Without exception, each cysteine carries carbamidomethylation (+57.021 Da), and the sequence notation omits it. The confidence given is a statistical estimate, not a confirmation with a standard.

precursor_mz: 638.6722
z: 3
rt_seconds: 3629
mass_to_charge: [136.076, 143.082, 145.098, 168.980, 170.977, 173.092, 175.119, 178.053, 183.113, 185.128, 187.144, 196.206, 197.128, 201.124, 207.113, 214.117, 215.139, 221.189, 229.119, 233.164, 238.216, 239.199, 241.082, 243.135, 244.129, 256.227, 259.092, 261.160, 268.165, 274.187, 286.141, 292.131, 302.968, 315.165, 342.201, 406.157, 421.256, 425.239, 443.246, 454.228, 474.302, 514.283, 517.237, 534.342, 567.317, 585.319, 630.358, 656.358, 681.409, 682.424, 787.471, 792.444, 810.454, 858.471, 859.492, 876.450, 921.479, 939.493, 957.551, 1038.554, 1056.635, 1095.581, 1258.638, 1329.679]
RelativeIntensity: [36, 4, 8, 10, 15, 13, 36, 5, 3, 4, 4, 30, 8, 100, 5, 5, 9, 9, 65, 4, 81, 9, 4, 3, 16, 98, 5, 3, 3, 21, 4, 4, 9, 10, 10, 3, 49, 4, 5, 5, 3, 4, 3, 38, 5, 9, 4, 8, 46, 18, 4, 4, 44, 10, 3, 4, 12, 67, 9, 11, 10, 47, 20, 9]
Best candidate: DLLTAAAYGVEEFLFVR
Conf.: 0.99
Modified residues: none; Formula: C90H136N20O26; Explained intensity: 68%; Bonds covered: 15 of 16; From protein: Methylenetetrahydrofolate reductase (FRAAL3686, Q0RJI3); Location: 107-123; Taxon: Frankia alni; Measured neutral mass: 1912.995 Da; Order taken from the database: D1-L2
Identified fragments:
mz,ion
136.08,imm Y
143.08,AA internal
145.10,TA-28 internal
173.09,TA internal
175.12,y1
187.14,LT-28 internal
197.13,LT-18 internal
201.12,a2
214.12,AAA internal
215.14,LT internal
229.12,b2
233.16,FL-28 internal
241.08,EE-18 internal
244.13,TAA internal
259.09,EE internal
261.16,FL internal
274.19,y2
286.14,GVE internal
292.13,AYG internal
315.17,TAAA internal
342.20,b3
406.16,EEF internal
421.26,y3
425.24,b4-18
443.25,b4
514.28,b5
534.34,y4
567.32,b6-18
585.32,b6
656.36,b7
681.41,y5
792.44,y6-18
810.45,y6
876.45,b9
921.48,y7-18
939.49,y7
1038.55,y8
1095.58,y9
1258.64,y10
1329.68,y11

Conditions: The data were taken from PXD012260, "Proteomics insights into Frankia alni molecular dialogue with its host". The sample derives from Frankia alni ACN14a. The sample: strain: ACN14a. The digest was prepared with trypsin. Instrument | Q Exactive.